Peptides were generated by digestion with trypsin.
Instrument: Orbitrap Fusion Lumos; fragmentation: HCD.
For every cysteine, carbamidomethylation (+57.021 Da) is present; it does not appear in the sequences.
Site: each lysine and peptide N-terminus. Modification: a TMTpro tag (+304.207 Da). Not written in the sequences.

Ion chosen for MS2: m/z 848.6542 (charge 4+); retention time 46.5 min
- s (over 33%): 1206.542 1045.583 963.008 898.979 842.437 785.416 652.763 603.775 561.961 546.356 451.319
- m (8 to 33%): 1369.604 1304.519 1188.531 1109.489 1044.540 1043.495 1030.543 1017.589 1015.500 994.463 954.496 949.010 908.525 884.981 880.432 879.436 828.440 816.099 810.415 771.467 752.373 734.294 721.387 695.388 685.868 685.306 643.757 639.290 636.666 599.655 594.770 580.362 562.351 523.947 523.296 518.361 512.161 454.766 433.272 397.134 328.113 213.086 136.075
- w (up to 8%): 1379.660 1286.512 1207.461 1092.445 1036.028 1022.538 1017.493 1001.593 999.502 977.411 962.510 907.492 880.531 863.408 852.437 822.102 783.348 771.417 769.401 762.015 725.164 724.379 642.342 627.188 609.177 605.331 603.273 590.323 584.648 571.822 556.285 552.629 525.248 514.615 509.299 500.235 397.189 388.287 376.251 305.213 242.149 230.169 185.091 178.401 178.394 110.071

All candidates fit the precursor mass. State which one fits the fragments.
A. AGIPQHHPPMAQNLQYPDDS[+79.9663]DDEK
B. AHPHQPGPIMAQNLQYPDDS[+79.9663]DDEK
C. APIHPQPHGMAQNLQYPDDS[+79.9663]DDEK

A
Matched b and y ions per candidate: 30 for A, 22 for B and 22 for C.

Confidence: 0.99
Annotated peaks:
110.071,Imm-H
136.075,Imm-Y
185.091,PD-CO internal
213.086,PD internal
242.149,LQ internal
305.213,whole tag
328.113,PDD internal
376.251,b(1)
397.189,PPMA internal
433.272,b(2)
451.319,y(1)
454.766,b(6)++
500.235,PQHH internal
518.361,a(3)
523.296,b(7)++
523.947,b(12)+++
525.248,PPMAQ internal
546.356,b(3)
561.961,b(13)+++
562.351,y(2)-H2O
571.822,b(8)++
580.362,y(2)
599.655,b(14)+++
603.775,y(8)-H3PO4++
639.290,PPMAQN internal
642.342,b(15)+++
643.757,y(8)-H2O++
652.763,y(8)++
685.306,y(9)-H3PO4++
685.868,b(10)++
695.388,y(3)
721.387,b(11)++
725.164,PDDS[+79.9663]DD internal
734.294,y(9)++
771.467,b(5)
785.416,b(12)++
810.415,y(4)
842.437,b(13)++
879.436,y(5)-H3PO4
880.531,a(6)
898.979,b(14)++
908.525,b(6)
954.496,b(15)-NH3++
963.008,b(15)++
977.411,y(5)
994.463,y(6)-H3PO4
1017.589,a(7)
1036.028,b(16)-NH3++
1044.540,b(16)++
1045.583,b(7)
1092.445,y(6)
1109.489,y(7)-H3PO4
1206.542,y(8)-H3PO4
1207.461,y(7)
1286.512,y(8)-H2O
1304.519,y(8)
1369.604,y(9)-H3PO4